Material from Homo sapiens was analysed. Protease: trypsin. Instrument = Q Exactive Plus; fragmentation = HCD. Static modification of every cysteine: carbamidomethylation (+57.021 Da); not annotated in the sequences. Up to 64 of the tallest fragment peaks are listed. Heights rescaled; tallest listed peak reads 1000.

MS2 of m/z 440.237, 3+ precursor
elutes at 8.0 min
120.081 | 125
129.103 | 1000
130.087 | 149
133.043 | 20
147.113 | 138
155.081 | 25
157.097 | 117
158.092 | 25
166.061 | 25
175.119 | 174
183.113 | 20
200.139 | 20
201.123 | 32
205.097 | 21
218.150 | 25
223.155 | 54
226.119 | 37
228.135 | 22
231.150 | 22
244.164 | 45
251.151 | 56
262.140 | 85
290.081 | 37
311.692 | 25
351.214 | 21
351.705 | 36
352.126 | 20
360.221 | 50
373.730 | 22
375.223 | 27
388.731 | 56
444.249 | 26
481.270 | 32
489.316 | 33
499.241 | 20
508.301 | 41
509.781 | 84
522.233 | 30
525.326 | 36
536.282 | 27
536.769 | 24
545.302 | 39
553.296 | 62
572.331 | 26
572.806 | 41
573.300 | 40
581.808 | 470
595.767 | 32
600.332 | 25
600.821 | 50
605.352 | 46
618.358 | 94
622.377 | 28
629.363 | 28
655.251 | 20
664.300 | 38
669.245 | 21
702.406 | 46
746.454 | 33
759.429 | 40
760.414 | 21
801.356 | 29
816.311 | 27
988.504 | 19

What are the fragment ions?
175.119: y1 +R | 525.326: y4 +PPR | 622.377: y5 +P | 311.692: y5^2 | 360.221: y6^2 +P | 388.731: y7^2 +G | 481.270: y9^2 +GQ | 509.781: y10^2 +G | 553.296: y11^2 +S | 581.808: y12^2 +G | 157.097: b2 +GV | 158.092: y1-NH3 | 508.301: y4-NH3 | 605.352: y5-NH3 | 702.406: y6-NH3 | 351.705: y6-NH3^2 | 759.429: y7-NH3 | 444.249: y8-NH3^2 | 573.300: y12-NH3^2 | 129.103: a2 | 155.081: int GP | 351.214: int PPR

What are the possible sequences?
GVGSGGQGPPPPRR
Chance of being right: 0.99

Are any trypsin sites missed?
The peptide has 1, after R13.

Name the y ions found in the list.
y1, y4, y5, y6, y7, y9, y10, y11 and y12.

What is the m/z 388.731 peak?
The peak at m/z 388.731 comes from y7^2, that is, the last 7 residues (GPPPPRR), charge 2+.

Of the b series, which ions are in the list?
b2.